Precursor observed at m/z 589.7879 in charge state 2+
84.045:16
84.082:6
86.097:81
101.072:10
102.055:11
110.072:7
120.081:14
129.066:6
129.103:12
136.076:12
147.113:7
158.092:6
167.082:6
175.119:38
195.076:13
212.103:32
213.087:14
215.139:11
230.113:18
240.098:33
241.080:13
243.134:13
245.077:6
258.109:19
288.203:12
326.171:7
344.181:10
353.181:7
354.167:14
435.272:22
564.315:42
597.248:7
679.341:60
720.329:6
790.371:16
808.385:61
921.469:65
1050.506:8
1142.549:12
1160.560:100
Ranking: {"QELEDEFLR": "99%"}
Modified residues: none
Bonds covered: 8 of 8
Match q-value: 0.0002
Measured neutral mass: 1177.561 Da
Termini: one end was not made by the enzyme
Residues whose order the peaks leave open: none
Fragment annotation: 84.045 (immonium E-H2O), 86.097 (immonium L/I), 101.072 (a1), 102.055 (immonium E), 120.081 (immonium F), 158.092 (y1-NH3), 175.119 (y1), 215.139 (int EL-CO), 230.113 (a2), 240.098 (b2-H2O), 241.080 (b2-NH3), 243.134 (int EL), 245.077 (int ED), 258.109 (b2), 288.203 (y2), 353.181 (b3-H2O), 354.167 (b3-NH3), 435.272 (y3), 564.315 (y4), 597.248 (b5-H2O), 679.341 (y5), 790.371 (y6-H2O), 808.385 (y6), 921.469 (y7), 1050.506 (y8)

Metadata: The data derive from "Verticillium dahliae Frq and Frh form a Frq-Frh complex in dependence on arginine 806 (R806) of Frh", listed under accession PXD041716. The sample was prepared from Verticillium dahliae JR2. Conditions of this sample: strain: JR2; material: mycelium; medium: simulated xylem medium; time: 2 days; extract: GFP pull-down eluate. The protease here was trypsin. The mass spectrometer used for acquisition was Q Exactive HF. These are deconvoluted peaks, so an ion of higher charge, the precursor included, can appear at its 1+ m/z.